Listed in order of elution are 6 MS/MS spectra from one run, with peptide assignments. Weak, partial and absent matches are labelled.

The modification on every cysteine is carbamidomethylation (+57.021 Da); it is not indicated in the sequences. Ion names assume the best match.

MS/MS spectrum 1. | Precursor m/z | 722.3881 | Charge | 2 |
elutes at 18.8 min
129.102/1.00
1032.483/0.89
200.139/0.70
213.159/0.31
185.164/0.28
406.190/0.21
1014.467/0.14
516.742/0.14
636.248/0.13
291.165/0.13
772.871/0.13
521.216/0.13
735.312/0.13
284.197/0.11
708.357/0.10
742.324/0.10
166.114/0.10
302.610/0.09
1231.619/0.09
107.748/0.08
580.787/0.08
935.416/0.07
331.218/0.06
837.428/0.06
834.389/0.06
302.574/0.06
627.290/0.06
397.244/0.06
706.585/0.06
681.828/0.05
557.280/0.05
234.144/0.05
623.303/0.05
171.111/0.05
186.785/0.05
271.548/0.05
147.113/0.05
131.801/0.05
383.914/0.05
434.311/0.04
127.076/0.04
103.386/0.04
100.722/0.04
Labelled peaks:
129.102: y1-H2O
147.113: y1
171.111: internal VA
185.164: a2
200.139: internal AK
213.159: b2
234.144: y2
284.197: b3
291.165: y3
397.244: internal PTVV
406.190: y4
516.742: y10²⁺
521.216: y5
580.787: y11²⁺
636.248: y6
735.312: y7
834.389: y8
935.416: y9
1014.467: y10-H2O
1032.483: y10
1231.619: y12
Candidate: LVAKPTVVDDN[Deamidated]GSK
Match confidence: 99%
Chemical formula: C62H106N16O23
Monoisotopic mass: 1442.7617 Da
Explained intensity: 77%
Backbone bonds with an ion: 12 of 13
Protein: linoleate 8R-lipoxygenase (ASPBRDRAFT_127895, A0A1L9UH05)
Location: 946-959

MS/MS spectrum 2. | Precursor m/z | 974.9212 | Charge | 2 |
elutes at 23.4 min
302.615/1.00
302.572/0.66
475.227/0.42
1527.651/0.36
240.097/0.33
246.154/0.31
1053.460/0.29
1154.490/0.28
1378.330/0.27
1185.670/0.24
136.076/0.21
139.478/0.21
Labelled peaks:
136.076: imm. Y
240.097: b2-H2O
246.154: y2
475.227: y5
1053.460: b10
1154.490: y12
1527.651: y16
Candidate: EQYTNGTTTGAYADGGDAR isolated at M+1
Match confidence: 90%
Chemical formula: C79H118N24O34
Monoisotopic mass: 1946.8242 Da
Explained intensity: 48%
Backbone bonds with an ion: 5 of 18
Protein: Sphingolipid long chain base-responsive protein LSP1 (ASPBRDRAFT_25232, A0A1L9V0Y8)
Location: 722-740

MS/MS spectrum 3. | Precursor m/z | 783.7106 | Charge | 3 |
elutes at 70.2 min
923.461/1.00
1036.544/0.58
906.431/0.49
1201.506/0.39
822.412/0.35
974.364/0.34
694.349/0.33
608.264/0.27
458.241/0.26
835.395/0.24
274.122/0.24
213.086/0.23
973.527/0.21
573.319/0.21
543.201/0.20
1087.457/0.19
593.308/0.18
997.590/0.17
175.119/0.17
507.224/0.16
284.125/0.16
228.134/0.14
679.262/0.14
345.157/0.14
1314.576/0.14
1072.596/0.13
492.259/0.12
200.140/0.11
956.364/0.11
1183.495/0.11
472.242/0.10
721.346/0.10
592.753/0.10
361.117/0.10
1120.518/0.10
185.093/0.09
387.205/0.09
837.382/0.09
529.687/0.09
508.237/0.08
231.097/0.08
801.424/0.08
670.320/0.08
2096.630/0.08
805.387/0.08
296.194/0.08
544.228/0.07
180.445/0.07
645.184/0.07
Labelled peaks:
200.140: y2-H2O
274.122: b2
284.125: internal PDA
345.157: internal CLA
361.117: internal CEA
387.205: b3
458.241: b4
507.224: y4
543.201: internal PDAGSD
608.264: y5
721.346: y6
801.424: b7
835.395: y7
906.431: y8
1120.518: y10
Candidate: ICLAITEPDAGSDVANLTCEAK isolated at M+1
Match confidence: 90%
Chemical formula: C97H162N26O37S2
Monoisotopic mass: 2347.1036 Da
Explained intensity: 30%
Backbone bonds with an ion: 10 of 21
Protein: Cytochrome b5 heme-binding domain-containing protein (ASPBRDRAFT_126574, A0A1L9UHI3)
Location: 269-290

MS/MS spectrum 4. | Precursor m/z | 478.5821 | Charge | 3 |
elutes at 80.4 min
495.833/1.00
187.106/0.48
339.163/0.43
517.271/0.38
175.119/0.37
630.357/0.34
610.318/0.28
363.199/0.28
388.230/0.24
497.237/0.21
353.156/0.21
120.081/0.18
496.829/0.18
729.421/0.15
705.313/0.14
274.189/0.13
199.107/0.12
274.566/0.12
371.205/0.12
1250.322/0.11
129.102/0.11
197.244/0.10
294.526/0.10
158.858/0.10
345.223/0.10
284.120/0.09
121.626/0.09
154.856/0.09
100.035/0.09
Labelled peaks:
175.119: y1
187.106: a2
274.189: y2
371.205: y3-NH3
388.230: y3
497.237: y8²⁺
517.271: y4
610.318: y10²⁺
630.357: y5
705.313: b6
729.421: y6
Candidate: DVILPEVLENVR plus a calcium ion in place of two protons (+37.947 Da), site not determined
Match confidence: 90%
Protein: Uncharacterized protein (ASPBRDRAFT_119451, A0A1L9USW0)
Location: 487-498

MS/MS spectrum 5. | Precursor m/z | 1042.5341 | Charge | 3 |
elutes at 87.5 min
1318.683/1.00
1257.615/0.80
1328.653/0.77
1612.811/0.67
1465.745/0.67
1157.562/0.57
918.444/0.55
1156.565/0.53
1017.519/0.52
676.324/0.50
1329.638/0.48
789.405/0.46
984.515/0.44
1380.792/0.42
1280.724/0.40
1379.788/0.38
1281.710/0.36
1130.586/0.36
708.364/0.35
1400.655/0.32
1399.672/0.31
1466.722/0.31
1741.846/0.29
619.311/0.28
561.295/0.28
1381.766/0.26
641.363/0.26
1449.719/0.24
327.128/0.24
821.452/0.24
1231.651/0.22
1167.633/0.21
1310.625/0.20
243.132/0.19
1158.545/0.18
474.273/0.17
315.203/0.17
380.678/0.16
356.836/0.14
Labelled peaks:
474.273: y4
561.295: y5
708.364: y6
821.452: y7
984.515: y8
1156.565: y10
1157.562: y10 13C
1167.633: b10
1257.615: y11
1280.724: b11
1310.625: y12-H2O
1328.653: y12
1379.788: b12
1380.792: b12 13C
1399.672: y13
1466.722: b27-NH3²⁺
Candidate: GIIEEIERLNLVEN[Deamidated]TAATGDYLFSGLER isolated at M+2
Match confidence: 75%
Could also be: GIIEEIERLNLVENTAATGDYLFSGLER isolated at M+3 (10%)
Protein: 4-aminobutyrate aminotransferase (ASPBRDRAFT_133004, A0A1L9UAE8)
Location: 394-421

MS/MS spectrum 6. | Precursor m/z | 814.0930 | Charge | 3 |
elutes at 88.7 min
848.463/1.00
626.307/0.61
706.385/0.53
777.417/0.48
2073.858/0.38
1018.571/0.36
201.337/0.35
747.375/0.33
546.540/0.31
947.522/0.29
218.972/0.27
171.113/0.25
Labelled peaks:
171.113: b2
706.385: y6
777.417: y7
848.463: y8
947.522: y9
1018.571: y10
Candidate: LGLAGDFQYTNAAVAVAAAAEFLR isolated at M+1
Match confidence: 85%
Chemical formula: C111H171N29O33
Monoisotopic mass: 2438.2594 Da
Explained intensity: 56%
Backbone bonds with an ion: 6 of 23
Protein: Folylpolyglutamate synthase (ASPBRDRAFT_44181, A0A1L9UI20)
Location: 275-298

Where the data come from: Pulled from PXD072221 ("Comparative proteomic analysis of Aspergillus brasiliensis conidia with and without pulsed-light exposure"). Sample species: Aspergillus brasiliensis CBS 101740. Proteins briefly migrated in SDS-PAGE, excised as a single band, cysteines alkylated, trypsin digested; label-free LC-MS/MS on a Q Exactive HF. Experimental condition: strain: CBS 101740; material: conidia; treatment: untreated control; dose: 0 J/cm2. The digest was prepared with trypsin. Tandem mass spectra were obtained on Q Exactive HF.